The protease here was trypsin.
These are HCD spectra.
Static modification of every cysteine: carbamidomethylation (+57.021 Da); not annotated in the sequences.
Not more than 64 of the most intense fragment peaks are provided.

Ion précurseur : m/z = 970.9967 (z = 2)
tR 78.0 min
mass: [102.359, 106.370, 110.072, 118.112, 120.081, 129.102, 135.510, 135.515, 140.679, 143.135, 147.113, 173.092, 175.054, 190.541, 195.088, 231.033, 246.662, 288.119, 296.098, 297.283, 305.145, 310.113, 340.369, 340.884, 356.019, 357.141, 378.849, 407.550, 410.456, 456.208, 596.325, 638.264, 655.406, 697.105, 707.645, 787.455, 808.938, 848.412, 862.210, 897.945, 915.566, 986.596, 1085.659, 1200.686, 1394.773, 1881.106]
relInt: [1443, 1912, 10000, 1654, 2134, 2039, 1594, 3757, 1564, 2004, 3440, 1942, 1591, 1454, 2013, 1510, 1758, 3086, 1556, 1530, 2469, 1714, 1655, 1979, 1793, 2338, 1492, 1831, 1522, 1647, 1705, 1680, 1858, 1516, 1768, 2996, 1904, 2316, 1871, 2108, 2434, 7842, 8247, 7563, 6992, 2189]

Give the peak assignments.
110.07 = immonium H | 129.10 = y1-H2O | 147.11 = y1 | 173.09 = b2 | 195.09 = int(GH) | 288.12 = b3 | 310.11 = int(GHD) | 848.41 = b16²⁺ | 897.95 = b17²⁺ | 915.57 = y8 | 986.60 = y9 | 1085.66 = y10 | 1200.69 = y11 | 1394.77 = y13

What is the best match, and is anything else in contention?
ATDCVGHDVATLLRDAVK
Est. probability: 99%

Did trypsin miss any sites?
Missed sites: 1, after R14.

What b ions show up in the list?
b2, b3, b16 and b17.

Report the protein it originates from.
Hexokinase-1 (Hk1, P17710), residues 681 to 698.

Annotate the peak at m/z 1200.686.
That peak, m/z 1200.686, is y11: the last 11 residues (DVATLLRDAVK), charge 1+.